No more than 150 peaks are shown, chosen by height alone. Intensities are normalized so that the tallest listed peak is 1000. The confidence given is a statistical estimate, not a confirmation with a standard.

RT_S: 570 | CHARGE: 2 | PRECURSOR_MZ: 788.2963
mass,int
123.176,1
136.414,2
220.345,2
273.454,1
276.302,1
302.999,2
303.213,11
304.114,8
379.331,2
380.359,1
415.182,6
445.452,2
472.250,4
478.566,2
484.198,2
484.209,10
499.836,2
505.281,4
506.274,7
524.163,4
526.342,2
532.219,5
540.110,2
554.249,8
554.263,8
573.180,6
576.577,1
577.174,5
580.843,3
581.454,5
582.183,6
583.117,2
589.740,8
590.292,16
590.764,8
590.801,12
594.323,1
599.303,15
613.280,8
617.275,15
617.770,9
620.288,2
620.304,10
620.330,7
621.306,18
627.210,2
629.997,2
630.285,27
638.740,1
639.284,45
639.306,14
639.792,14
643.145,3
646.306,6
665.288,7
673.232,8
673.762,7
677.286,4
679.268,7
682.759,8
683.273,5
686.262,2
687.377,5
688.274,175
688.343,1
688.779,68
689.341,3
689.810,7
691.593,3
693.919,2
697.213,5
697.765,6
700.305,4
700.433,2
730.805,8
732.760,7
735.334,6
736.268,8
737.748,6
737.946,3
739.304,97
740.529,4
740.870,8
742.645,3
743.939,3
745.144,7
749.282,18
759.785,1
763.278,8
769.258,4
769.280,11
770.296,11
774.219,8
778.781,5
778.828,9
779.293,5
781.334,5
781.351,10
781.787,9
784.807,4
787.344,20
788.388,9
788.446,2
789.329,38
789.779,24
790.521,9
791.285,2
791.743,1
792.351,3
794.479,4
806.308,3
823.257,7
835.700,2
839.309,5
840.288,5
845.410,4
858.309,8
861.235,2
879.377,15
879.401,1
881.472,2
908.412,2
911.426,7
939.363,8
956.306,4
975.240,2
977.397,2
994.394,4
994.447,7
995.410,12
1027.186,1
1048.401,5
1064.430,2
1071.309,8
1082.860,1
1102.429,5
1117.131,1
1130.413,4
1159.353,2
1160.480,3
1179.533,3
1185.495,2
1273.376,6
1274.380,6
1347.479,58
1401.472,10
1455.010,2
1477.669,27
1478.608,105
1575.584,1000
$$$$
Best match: LDADS(ph)DSGDDSDKR (fairly high)
Modified residues: phosphorylation on S5 | Chemical formula: C56H91N18O33P | Calculated monoisotopic mass: 1574.5734 Da | Precursor mass error: +3.0 ppm | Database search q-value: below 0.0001 | Source protein: Isoform 3 of Kinesin-like protein KIF1B (KIF1B, O60333-3) | Protein positions: 659-672 | Species: Homo sapiens | Measured neutral mass: 1574.578 Da | Order not fixed by the main ion series: L1-D2, A3-D4, S11-D12
Peak assignments: y2 = 303.213 | b4 = 415.182 | b5-H3PO4 = 484.209 | y4 = 505.281 | y10-H3PO4++ = 532.219 | b5 = 582.183 | y11-H3PO4++ = 589.740 | y5 = 620.304 | y13-H3PO4++ = 682.759 | b7-H3PO4 = 686.262 | b6 = 697.213 | y6 = 735.334 | prec-H3PO4++ = 739.304 | prec-H2O++ = 779.293 | y7 = 792.351 | b8-H2O = 823.257 | b9-H3PO4 = 858.309 | y8 = 879.377 | b9 = 956.306 | y9-NH3 = 977.397 | y9 = 994.394 | b10 = 1071.309 | b12 = 1273.376 | b12 iso1 = 1274.380 | y12 = 1347.479 | b13 = 1401.472 | prec = 1575.584

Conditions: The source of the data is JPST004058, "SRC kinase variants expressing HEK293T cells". The biological material was derived from Homo sapiens. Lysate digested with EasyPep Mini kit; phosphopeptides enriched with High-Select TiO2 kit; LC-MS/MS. The sample: strain: HEK293T; material: cell lysate; extract: TiO2 phosphopeptide enrichment. Enzyme: trypsin.